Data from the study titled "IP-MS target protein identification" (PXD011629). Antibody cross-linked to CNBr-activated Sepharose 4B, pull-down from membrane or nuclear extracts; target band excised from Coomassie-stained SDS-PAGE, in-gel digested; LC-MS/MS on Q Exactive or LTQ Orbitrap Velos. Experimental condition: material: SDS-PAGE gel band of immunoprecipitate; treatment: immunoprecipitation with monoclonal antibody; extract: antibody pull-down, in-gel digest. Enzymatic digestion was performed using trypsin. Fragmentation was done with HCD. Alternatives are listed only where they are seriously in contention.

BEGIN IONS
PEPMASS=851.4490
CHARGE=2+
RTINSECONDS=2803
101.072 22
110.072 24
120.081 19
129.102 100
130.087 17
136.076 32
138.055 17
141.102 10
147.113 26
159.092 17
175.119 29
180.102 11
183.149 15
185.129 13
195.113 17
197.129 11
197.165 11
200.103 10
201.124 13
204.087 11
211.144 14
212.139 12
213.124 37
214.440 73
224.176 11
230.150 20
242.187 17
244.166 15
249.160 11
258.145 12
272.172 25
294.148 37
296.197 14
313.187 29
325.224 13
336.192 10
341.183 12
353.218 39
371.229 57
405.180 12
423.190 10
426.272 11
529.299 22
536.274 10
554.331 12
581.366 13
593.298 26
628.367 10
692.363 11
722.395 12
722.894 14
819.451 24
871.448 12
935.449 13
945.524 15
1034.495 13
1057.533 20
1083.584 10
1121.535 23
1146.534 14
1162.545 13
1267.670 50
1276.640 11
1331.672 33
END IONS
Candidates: {"KLEPIWNEVGLEM[Oxidation]K": 0.99}
PTMs: oxidation on M13
Molecular formula: C77H124N18O23S
Calculated mass: 1700.8807 Da
Share of listed intensity explained: 49%
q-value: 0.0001
Protein: Protein disulfide-isomerase TMX3 (TMX3, Q96JJ7)
Position in protein: 58-71
Residues the ladder does not order: K1-L2, P4-I5, N7-E8
Peak identities: 147.113 y1, 294.148 y2, 423.190 y3, 536.274 y4, 593.298 y5, 692.363 y6, 935.449 y8, 1121.535 y9, 1331.672 y11, 242.187 b2, 371.229 b3, 581.366 b5, 129.102 y1-H2O, 130.087 y1-NH3, 230.150 y2-CH4SO, 405.180 y3-H2O, 529.299 y5-CH4SO, 628.367 y6-CH4SO, 871.448 y8-CH4SO, 1057.533 y9-CH4SO, 1267.670 y11-CH4SO, 224.176 b2-H2O, 353.218 b3-H2O, 819.451 p-CH4SO²⁺, 159.092 Imm-W